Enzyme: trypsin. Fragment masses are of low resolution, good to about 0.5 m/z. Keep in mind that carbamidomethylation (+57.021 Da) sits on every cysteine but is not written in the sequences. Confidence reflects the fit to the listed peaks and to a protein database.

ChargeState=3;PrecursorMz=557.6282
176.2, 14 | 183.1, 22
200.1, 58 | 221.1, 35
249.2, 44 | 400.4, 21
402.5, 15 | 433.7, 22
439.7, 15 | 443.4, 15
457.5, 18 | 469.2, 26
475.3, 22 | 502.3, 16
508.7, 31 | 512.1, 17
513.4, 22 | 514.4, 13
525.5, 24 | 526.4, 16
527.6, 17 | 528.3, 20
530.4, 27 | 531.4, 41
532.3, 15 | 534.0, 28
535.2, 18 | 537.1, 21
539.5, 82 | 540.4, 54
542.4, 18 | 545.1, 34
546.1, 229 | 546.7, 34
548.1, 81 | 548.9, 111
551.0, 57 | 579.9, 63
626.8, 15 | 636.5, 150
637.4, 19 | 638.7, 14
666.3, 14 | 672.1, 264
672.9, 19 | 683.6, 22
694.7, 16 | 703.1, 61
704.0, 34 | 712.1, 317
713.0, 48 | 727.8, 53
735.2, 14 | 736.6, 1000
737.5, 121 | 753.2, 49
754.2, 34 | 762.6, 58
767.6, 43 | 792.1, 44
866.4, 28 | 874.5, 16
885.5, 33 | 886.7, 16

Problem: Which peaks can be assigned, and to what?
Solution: 183.1: b2-NH3, 200.1: b2, 400.4: b4, 513.4: b5, 579.9: y11^2+, 636.5: y12^2+, 672.1: y13^2+, 736.6: y14^2+

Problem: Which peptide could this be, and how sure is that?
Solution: AQEAINNSIGKPDSVK [0.99]

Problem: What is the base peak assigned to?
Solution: You are looking at y14^2+ at m/z 736.6, which corresponds to the last 14 residues (EAINNSIGKPDSVK), charge 2+.

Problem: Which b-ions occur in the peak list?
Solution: b2, b4 and b5.

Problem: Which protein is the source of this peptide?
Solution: Outer dynein arm-docking complex subunit 4 (A0A8W8L5T0), residues 131 to 146 (not unique: other genes encoding it, 2).

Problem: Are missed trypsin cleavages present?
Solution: Count: 0.